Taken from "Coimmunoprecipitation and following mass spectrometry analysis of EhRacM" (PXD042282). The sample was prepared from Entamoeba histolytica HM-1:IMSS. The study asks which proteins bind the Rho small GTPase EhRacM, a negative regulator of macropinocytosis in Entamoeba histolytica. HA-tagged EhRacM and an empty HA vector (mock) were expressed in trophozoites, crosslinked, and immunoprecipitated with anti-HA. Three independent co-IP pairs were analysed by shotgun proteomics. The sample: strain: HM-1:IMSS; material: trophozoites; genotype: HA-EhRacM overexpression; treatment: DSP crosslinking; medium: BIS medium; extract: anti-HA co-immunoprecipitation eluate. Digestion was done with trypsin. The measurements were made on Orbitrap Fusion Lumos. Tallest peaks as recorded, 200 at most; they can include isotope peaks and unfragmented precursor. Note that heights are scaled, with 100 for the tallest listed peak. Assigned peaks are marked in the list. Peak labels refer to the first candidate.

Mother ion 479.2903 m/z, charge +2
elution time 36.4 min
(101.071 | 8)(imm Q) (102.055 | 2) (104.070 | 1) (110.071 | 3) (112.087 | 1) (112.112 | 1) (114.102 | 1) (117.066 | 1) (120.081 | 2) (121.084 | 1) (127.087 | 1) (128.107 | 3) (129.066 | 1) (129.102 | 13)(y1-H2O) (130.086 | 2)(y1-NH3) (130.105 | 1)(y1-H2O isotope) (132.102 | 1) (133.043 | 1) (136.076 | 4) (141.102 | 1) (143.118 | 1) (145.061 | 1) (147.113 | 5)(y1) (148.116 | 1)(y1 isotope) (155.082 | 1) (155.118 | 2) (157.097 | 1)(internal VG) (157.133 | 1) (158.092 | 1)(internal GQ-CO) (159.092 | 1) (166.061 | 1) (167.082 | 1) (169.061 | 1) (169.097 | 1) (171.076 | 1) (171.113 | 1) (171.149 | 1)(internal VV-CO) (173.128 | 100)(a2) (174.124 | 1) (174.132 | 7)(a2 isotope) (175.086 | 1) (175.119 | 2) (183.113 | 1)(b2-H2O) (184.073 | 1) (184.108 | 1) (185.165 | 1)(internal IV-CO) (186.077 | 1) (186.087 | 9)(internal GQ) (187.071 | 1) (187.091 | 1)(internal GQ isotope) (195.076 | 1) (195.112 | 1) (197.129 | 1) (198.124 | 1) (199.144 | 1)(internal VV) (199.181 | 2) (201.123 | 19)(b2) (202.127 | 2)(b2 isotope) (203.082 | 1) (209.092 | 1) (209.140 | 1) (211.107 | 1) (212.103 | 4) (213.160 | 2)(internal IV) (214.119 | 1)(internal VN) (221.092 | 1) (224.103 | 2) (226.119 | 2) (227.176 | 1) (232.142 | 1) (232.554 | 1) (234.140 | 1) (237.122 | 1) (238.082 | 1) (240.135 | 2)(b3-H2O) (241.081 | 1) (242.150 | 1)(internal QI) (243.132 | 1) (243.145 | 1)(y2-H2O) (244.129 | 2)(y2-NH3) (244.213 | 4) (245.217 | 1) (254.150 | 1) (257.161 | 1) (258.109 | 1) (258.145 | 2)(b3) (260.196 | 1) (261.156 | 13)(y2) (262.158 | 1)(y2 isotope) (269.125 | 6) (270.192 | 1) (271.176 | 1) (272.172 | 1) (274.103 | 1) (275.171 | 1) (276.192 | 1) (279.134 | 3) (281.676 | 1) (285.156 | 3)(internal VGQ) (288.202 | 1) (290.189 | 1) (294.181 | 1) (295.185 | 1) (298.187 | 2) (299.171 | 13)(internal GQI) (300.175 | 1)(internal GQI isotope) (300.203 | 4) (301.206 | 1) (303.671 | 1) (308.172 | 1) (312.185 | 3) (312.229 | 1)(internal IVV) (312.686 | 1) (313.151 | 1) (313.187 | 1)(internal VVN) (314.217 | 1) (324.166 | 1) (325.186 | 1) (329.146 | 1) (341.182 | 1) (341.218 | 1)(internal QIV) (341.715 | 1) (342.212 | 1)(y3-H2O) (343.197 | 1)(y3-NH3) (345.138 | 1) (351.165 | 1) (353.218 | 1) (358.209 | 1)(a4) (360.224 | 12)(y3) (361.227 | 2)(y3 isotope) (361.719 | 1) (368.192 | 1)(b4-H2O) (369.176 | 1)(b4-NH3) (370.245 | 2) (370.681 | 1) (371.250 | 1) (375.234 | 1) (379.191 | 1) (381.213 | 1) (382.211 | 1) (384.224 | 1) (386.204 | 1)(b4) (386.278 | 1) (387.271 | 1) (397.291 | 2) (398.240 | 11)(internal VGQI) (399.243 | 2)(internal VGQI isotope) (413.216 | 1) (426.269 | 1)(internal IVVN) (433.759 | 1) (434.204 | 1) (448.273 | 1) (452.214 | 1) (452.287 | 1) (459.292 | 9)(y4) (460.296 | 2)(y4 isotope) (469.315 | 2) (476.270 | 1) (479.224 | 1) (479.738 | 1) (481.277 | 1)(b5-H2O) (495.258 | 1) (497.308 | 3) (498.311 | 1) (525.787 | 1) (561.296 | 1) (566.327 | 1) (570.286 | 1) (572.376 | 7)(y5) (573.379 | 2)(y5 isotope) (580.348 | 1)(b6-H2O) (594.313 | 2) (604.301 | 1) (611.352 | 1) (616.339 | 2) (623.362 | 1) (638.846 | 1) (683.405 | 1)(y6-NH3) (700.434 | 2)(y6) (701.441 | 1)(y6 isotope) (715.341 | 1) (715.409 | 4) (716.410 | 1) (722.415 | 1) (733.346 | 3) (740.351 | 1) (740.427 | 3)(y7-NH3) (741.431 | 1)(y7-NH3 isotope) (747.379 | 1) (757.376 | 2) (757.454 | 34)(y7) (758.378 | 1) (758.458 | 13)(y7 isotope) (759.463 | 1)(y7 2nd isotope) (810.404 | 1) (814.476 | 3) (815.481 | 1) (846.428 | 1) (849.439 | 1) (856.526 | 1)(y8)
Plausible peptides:
- TVGQIVVNK - 99%
PTMs: none
Molecular formula: C42H76N12O13
Theoretical neutral mass: 956.5655 Da
Error: +0.6 ppm
Intensity explained: 70%
Measured neutral mass: 956.566 Da
Order not shown by the fragments: none